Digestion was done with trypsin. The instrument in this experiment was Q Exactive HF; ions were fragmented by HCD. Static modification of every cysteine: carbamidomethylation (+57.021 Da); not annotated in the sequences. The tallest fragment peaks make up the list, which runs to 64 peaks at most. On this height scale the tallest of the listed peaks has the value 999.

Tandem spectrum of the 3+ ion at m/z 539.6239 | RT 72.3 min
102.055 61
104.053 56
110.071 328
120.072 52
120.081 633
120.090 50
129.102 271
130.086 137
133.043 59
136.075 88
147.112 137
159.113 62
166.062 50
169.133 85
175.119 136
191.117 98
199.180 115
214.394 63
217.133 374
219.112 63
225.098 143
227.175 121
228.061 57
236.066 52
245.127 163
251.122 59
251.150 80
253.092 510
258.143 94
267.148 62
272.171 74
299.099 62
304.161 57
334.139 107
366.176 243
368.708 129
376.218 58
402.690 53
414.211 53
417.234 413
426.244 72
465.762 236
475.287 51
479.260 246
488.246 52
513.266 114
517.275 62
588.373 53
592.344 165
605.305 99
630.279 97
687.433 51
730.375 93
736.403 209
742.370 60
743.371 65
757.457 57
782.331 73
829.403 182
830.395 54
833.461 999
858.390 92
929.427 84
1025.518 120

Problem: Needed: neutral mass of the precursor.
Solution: Using (m/z − 1.00728) × 3, the mass is 1615.850 Da.

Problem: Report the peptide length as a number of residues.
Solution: Its length is 14 residues.

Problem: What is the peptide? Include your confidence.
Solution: DHLLIPVSHSELEK
Assignment confidence: very strong

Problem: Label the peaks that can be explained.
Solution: 102.055 [imm. E], 110.071 [imm. H], 129.102 [y1-H2O+], 130.086 [y1-NH3+], 147.112 [y1+], 225.098 [a2+], 253.092 [b2+], 258.143 [y2-H2O+], 366.176 [b3+], 479.260 [b4+], 513.266 [y9++], 592.344 [b5+], 742.370 [y6+], 829.403 [y7+], 1025.518 [y9+]

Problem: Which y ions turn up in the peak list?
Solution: y1, y6, y7 and y9.

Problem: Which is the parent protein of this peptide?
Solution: Dimethylarginine dimethylaminohydrolase 1 (DDAH1, A0A8D0QIB4), residues 344 to 357 (not unique: other genes encoding it, 1).

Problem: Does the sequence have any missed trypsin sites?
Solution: Zero.